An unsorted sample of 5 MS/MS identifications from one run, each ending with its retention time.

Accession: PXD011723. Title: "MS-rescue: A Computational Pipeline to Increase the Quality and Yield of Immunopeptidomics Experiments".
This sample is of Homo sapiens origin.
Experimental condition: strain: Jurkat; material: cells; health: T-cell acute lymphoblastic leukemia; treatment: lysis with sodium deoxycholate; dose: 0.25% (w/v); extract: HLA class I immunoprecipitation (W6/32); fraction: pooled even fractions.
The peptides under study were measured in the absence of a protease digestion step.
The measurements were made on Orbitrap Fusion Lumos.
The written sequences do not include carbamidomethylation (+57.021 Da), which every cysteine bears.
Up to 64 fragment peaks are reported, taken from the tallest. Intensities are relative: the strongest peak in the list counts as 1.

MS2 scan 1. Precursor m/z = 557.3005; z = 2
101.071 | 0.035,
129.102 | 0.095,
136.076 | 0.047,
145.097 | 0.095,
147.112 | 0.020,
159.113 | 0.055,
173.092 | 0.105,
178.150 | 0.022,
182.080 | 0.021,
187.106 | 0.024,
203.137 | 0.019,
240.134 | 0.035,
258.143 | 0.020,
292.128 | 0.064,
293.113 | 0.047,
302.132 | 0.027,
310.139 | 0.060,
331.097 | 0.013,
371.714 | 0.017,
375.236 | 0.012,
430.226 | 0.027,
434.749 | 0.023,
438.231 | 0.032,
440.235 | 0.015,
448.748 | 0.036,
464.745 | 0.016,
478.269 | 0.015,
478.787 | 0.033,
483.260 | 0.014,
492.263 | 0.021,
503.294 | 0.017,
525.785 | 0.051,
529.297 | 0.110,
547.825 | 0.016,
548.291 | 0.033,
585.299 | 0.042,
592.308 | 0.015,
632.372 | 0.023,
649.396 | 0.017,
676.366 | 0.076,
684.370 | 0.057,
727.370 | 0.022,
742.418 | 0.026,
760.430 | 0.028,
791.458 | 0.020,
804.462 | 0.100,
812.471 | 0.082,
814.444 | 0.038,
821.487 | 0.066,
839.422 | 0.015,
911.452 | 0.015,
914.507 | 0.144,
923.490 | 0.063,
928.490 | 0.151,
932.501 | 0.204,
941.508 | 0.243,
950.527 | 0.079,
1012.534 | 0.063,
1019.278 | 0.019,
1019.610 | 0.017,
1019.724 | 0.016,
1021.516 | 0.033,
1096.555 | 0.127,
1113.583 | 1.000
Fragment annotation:
  182.080 y(1) +Y
  310.139 y(2) +Q
  438.231 y(3) +K
  585.299 y(4) +F
  684.370 y(5) +V
  812.471 y(6) +K
  941.508 y(7) +E
  1012.534 y(8) +A
  173.092 b(2) +TA
  302.132 b(3) +E
  430.226 b(4) +K
  529.297 b(5) +V
  676.366 b(6) +F
  804.462 b(7) +K
  292.128 y(2)-H2O
  293.113 y(2)-NH3
  923.490 y(7)-H2O
  914.507 b(8)-H2O
  145.097 a(2)
  548.291 precursor-H2O 2+
  375.236 internal KVF
  503.294 internal VFKQ
  101.071 Imm-Q
  136.076 Imm-Y
Proposed peptide: TAEKVFKQY
Probability: 0.99
RT: 34.5 min

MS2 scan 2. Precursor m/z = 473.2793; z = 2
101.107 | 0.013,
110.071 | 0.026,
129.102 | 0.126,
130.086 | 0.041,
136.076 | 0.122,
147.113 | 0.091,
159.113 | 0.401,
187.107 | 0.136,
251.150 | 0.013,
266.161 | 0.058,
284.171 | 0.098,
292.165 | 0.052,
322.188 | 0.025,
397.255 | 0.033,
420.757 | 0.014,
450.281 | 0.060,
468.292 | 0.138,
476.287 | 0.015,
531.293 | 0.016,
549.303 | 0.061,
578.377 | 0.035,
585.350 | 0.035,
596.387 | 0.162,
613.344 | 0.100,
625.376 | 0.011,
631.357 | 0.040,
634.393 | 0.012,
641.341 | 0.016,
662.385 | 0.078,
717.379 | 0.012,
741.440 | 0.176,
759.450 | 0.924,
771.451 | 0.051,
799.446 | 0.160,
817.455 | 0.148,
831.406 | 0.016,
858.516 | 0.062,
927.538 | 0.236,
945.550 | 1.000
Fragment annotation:
  147.113 y(1) +K
  284.171 y(2) +H
  397.255 y(3) +I
  468.292 y(4) +A
  596.387 y(5) +K
  759.450 y(6) +Y
  858.516 y(7) +V
  187.107 b(2) +SV
  549.303 b(5) +YKA
  662.385 b(6) +I
  799.446 b(7) +H
  129.102 y(1)-H2O
  130.086 y(1)-NH3
  266.161 y(2)-H2O
  450.281 y(4)-H2O
  531.293 b(5)-H2O
  159.113 a(2)
  634.393 a(6)
  771.451 a(7)
  945.550 precursor
  251.150 internal IH
  292.165 internal YK
  322.188 internal AIH
  476.287 internal YKAI
  101.107 Imm-K
  110.071 Imm-H
  136.076 Imm-Y
Proposed peptide: SVYKAIHK
Probability: 0.99
RT: 25.0 min

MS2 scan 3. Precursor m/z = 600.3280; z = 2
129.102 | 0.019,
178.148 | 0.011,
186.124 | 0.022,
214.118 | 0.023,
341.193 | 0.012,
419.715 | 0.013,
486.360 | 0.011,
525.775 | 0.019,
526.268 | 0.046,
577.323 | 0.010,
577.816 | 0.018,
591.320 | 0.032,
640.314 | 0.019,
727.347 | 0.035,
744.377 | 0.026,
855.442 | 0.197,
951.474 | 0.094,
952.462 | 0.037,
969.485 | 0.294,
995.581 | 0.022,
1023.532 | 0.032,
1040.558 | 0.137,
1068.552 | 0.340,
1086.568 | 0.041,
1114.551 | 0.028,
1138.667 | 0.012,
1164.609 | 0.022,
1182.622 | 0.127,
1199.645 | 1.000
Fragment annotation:
  341.193 b(3) +SPR
  526.268 b(5) +QG
  640.314 b(6) +N
  727.347 b(7) +S
  855.442 b(8) +K
  969.485 b(9) +N
  1068.552 b(10) +V
  419.715 b(8)-NH3 2+
  951.474 b(9)-H2O
  952.462 b(9)-NH3
  525.775 b(10)-H2O 2+
  1040.558 a(10)
  591.320 precursor-H2O 2+
  1199.645 precursor
  186.124 internal NV-CO
  214.118 internal NV
Proposed peptide: SPRQGNSKNVL
Probability: 0.99
RT: 26.2 min

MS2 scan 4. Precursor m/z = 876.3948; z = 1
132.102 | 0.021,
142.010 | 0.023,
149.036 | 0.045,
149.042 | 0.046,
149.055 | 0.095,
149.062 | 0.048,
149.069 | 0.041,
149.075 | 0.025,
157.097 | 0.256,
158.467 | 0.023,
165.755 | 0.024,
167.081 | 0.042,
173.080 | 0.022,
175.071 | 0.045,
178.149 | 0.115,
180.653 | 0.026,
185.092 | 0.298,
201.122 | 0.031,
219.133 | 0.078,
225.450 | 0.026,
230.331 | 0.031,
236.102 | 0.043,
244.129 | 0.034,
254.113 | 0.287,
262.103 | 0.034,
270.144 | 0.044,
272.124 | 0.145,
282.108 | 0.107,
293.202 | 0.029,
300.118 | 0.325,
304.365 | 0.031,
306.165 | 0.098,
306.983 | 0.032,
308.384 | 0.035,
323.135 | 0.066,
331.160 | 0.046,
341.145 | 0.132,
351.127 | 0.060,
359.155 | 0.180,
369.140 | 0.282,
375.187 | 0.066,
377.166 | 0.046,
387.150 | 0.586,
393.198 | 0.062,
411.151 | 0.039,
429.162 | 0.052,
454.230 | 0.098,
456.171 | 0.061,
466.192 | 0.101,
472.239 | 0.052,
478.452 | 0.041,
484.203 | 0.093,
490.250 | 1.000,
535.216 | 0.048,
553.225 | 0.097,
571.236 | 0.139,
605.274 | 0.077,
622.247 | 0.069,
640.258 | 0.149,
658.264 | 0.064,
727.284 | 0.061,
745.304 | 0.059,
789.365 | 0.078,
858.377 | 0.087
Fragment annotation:
  132.102 y(1) +L
  219.133 y(2) +S
  306.165 y(3) +S
  393.198 y(4) +S
  490.250 y(5) +P
  605.274 y(6) +D
  789.365 y(8) +PS
  185.092 b(2) +SP
  272.124 b(3) +S
  387.150 b(4) +D
  484.203 b(5) +P
  571.236 b(6) +S
  658.264 b(7) +S
  745.304 b(8) +S
  201.122 y(2)-H2O
  375.187 y(4)-H2O
  472.239 y(5)-H2O
  369.140 b(4)-H2O
  466.192 b(5)-H2O
  553.225 b(6)-H2O
  640.258 b(7)-H2O
  727.284 b(8)-H2O
  157.097 a(2)
  244.129 a(3)
  359.155 a(4)
  858.377 precursor-H2O
  175.071 internal SS
  262.103 internal SSS
  282.108 internal PSD-H2O
  300.118 internal PSD
Proposed peptide: SPSDPSSSL
Probability: 0.99
RT: 45.6 min

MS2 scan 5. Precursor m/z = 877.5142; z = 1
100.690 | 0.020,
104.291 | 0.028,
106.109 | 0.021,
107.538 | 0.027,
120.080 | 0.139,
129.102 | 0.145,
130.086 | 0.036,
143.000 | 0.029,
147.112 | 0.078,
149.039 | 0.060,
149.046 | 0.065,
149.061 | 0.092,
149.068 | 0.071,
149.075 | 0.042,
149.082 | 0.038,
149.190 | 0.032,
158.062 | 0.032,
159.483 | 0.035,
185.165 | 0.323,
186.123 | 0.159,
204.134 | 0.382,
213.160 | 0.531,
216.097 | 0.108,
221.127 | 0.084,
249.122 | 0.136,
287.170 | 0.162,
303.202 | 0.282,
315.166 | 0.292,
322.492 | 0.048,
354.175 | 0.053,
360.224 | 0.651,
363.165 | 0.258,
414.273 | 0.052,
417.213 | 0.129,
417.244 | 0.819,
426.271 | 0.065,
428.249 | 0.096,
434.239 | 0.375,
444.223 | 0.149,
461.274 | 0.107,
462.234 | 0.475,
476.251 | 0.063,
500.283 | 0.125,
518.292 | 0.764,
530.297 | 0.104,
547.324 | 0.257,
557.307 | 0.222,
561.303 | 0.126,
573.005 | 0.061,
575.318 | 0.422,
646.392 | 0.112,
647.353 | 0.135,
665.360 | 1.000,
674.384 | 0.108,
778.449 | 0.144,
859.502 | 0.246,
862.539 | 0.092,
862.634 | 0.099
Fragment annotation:
  147.112 y(1) +K
  204.134 y(2) +G
  303.202 y(3) +V
  417.244 y(5) +GG
  665.360 y(7) +FT
  778.449 y(8) +I
  213.160 b(2) +VI
  360.224 b(3) +F
  461.274 b(4) +T
  518.292 b(5) +G
  575.318 b(6) +G
  674.384 b(7) +V
  129.102 y(1)-H2O
  186.123 y(2)-H2O
  647.353 y(7)-H2O
  500.283 b(5)-H2O
  557.307 b(6)-H2O
  185.165 a(2)
  547.324 a(6)
  646.392 a(7)
  859.502 precursor-H2O
  216.097 internal TGG
  221.127 internal FT-CO
  249.122 internal FT
  315.166 internal TGGV
  363.165 internal FTGG
  120.080 Imm-F
Proposed peptide: VIFTGGVGK
Probability: 0.99
RT: 46.9 min